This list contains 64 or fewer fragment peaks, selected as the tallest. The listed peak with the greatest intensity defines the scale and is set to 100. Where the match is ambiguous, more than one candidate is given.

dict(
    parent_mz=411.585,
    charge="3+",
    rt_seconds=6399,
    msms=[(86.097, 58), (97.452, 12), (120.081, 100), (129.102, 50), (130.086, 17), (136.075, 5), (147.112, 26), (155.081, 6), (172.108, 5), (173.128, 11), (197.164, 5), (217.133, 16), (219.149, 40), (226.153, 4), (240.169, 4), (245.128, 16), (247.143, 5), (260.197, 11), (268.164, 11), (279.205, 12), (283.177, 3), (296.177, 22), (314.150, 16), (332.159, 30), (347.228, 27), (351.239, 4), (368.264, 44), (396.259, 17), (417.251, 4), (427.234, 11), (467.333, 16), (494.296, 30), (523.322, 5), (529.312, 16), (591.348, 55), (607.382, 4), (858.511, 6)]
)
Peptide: FVKPGIPFSIK, high
Formula: C62H97N13O13 | Intensity explained: 80% | Backbone bonds with an ion: 8 of 10 | Precursor neutral mass: 1231.733 Da | Cleavage: one end was not made by the enzyme | Residues the ladder does not order: F1-V2, P4-G5
Ion assignments: 86.10 -> L/I immonium; 120.08 -> F immonium; 129.10 -> y1-H2O+; 130.09 -> y1-NH3+; 147.11 -> y1+; 155.08 -> internal-PG; 217.13 -> internal-PF-CO; 219.15 -> a2+; 226.15 -> internal-KP; 245.13 -> internal-PF; 247.14 -> b2+; 260.20 -> y2+; 268.16 -> internal-PGI; 283.18 -> internal-KPG; 296.18 -> y5++; 314.15 -> internal-PFS-H2O; 332.16 -> internal-PFS; 347.23 -> y3+; 396.26 -> internal-KPGI; 494.30 -> y4+; 529.31 -> b5+; 591.35 -> y5+; 858.51 -> y8+

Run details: Protease: trypsin. The experiment used Q Exactive Plus as its mass spectrometer.